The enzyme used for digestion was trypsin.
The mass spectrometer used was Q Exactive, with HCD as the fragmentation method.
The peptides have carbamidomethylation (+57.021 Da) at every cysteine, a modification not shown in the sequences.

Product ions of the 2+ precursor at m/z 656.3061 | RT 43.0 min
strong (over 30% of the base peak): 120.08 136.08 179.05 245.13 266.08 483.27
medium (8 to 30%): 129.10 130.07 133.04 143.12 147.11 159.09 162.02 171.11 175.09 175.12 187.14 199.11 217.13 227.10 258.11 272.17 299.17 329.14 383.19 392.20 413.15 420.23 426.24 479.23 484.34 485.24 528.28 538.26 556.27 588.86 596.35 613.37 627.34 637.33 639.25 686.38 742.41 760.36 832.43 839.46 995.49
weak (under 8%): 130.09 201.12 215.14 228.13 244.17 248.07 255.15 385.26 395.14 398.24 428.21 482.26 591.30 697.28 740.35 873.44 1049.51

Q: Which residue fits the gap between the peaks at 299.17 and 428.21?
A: Peak-to-peak difference 129.04; matches glutamate (E), residue mass 129.04.

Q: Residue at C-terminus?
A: It is cysteine (C).

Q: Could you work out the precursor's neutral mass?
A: It comes to 1310.598 Da, via (m/z − 1.00728) × 2.

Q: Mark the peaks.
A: 179.05 (y1) | 266.08 (y2) | 120.08 (imm(F)) | 556.27 (b7) | 143.12 (a2) | 413.15 (y3) | 392.20 (int(PFF)) | 171.11 (b2) | 528.28 (a7) | 479.23 (int(PFFS)) | 258.11 (int(AGE)) | 133.04 (imm(C(cam))) | 299.17 (b4) | 538.26 (b7-H2O) | 329.14 (int(AGEA)) | 637.33 (b8-H2O) | 228.13 (int(VAG)) | 248.07 (y2-H2O) | 428.21 (b5) | 395.14 (y3-H2O)

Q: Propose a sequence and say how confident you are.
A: {"AVAGEAGVPFFSC": 0.98}